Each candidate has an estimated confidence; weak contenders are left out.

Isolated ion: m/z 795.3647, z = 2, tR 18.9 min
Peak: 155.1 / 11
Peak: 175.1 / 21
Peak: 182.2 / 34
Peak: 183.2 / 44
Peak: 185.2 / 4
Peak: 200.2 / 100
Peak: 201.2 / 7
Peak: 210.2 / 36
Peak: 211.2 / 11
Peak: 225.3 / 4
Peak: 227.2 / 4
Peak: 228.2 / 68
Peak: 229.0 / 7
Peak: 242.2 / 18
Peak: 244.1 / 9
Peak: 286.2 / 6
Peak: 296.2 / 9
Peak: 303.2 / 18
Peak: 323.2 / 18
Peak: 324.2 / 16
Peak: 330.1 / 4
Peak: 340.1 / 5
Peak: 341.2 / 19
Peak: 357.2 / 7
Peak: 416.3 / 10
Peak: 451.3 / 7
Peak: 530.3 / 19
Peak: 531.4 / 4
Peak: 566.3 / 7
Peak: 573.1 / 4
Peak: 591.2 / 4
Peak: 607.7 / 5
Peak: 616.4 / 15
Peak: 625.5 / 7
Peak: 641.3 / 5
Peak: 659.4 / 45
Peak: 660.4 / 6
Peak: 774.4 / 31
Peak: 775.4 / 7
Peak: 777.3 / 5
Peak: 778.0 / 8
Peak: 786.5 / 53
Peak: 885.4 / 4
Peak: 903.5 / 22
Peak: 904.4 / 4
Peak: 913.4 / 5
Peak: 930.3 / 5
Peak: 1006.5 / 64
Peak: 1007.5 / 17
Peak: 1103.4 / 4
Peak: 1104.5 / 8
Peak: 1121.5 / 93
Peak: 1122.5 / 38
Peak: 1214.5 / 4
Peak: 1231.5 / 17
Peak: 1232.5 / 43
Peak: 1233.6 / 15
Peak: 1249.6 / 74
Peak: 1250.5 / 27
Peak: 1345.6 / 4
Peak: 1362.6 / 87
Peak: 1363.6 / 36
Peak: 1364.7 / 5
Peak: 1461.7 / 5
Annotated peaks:
200.2: a2
1121.5: y9
1362.6: y11
1249.6: y10
228.2: b2
1006.5: y8
786.5: precursor-H2O++
659.4: y5
1232.5: y10-NH3
1122.5: y9 iso1
210.2: b2-H2O
1363.6: y11 iso1
774.4: y6
1250.5: y10 iso1
903.5: y7
175.1: y1
530.3: y4
341.2: b3
323.2: b3-H2O
303.2: y2
1007.5: y8 iso1
1231.5: y10-H2O
616.4: y10-H2O++
1233.6: y10-NH3 iso1
416.3: y3
1104.5: y9-NH3
566.3: b5-H2O
451.3: b4-H2O
775.4: y6 iso1
625.5: y10++
660.4: y5 iso1
286.2: y2-NH3
641.3: y5-H2O
913.4: b8-H2O
1461.7: y12
531.4: y4 iso1
904.4: y7 iso1
1103.4: y9-H2O
1345.6: y11-NH3
885.4: y7-H2O
Putative peptide: QVIQDCEDENIQR - very strong
PTMs: none; Elemental formula: C63H104N20O26S; Calculated monoisotopic mass: 1588.7151 Da; Explained intensity: 82%; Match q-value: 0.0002; From protein: Integrin alpha-1 (Itga1, Q3V3R4); Taxon: Mus musculus; Residues the ladder does not order: none

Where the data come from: The biological source of the sample is Mus musculus. Conditions of this sample: material: pancreatic cancer cells; genotype: wild type (parental); extract: cell surface biotinylation enrichment. Proteins were proteolysed with trypsin. The measurements used Orbitrap Fusion Lumos as the mass spectrometer and HCD for fragmentation. Low-resolution MS/MS; allow 0.5 m/z on fragment masses.